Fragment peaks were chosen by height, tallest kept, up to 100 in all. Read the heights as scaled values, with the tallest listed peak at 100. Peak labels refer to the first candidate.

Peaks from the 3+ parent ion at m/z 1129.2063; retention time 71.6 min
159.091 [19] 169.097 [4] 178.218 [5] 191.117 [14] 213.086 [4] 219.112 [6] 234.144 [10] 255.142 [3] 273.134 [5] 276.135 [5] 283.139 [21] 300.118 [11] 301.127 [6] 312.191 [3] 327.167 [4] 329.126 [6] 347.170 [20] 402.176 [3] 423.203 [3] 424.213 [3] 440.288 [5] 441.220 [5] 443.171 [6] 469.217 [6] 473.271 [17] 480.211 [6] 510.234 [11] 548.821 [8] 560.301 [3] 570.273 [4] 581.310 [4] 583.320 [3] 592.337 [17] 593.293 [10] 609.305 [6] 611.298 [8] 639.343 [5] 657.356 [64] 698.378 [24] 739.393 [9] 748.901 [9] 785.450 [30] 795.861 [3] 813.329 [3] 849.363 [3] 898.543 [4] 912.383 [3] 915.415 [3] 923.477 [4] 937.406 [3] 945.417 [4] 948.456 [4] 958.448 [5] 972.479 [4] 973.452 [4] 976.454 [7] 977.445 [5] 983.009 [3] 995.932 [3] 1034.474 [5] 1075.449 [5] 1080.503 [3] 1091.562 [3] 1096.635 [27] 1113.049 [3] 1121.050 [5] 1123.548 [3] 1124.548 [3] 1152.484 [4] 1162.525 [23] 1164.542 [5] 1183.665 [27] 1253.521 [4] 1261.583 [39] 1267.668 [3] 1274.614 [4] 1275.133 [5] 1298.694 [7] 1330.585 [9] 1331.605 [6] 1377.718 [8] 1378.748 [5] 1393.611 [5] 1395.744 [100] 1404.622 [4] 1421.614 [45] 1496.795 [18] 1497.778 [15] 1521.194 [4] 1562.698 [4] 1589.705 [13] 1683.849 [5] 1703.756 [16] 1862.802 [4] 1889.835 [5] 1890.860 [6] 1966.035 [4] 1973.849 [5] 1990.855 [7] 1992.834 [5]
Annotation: y2 at 234.144 | y5 at 473.271 | y6 at 560.301 | y7 at 657.356 | y8 at 785.450 | y9 at 898.543 | y11 at 1096.635 | y11²⁺ at 548.821 | y12 at 1183.665 | y12²⁺ at 592.337 | y13 at 1298.694 | y14 at 1395.744 | y14²⁺ at 698.378 | y15 at 1496.795 | y15²⁺ at 748.901 | y19²⁺ at 983.009 | b2 at 219.112 | b3 at 347.170 | b4 at 510.234 | b5 at 609.305 | b8 at 976.454 | b10 at 1162.525 | b11 at 1261.583 | b12 at 1421.614 | b14 at 1589.705 | b15 at 1703.756 | b16 at 1889.835 | b16²⁺ at 945.417 | b17²⁺ at 995.932 | y7-H2O at 639.343 | b8-H2O at 958.448 | b17-NH3 at 1973.849 | a2 at 191.117 | a5 at 581.310 | a8 at 948.456 | a12 at 1393.611 | int PA at 169.097 | int PD at 213.086 | int NW-CO at 273.134 | int FQ at 276.135 | int PAN at 283.139 | int PDS at 300.118 | int NW at 301.127 | int PTI at 312.191 | int SPAA at 327.167 | int C(cam)PA at 329.126 | int NWT at 402.176 | int PTIK at 440.288 | int C(cam)PAN at 443.171 | int PANW at 469.217 | int PDSPTI at 611.298 | W immonium at 159.091
Peptide call: AFQYVETHGEVC(cam)PANWTPDSPTIKPSPAASK (near certain)
Modifications: carbamidomethylation on C12 | Formula: C151H225N39O48S | Matched intensity: 76% | Organism: Homo sapiens | Measured neutral mass: 3384.597 Da

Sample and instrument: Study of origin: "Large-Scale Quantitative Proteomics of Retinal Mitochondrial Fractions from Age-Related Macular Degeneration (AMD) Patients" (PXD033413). Sample source (organism): Homo sapiens. Sample conditions: material: retinal pigment epithelium, organelle-enriched fraction; clinical group: early AMD (Minnesota Grading System stage 2). Proteolysis: trypsin. What were the spectra measured on? Orbitrap Fusion Lumos.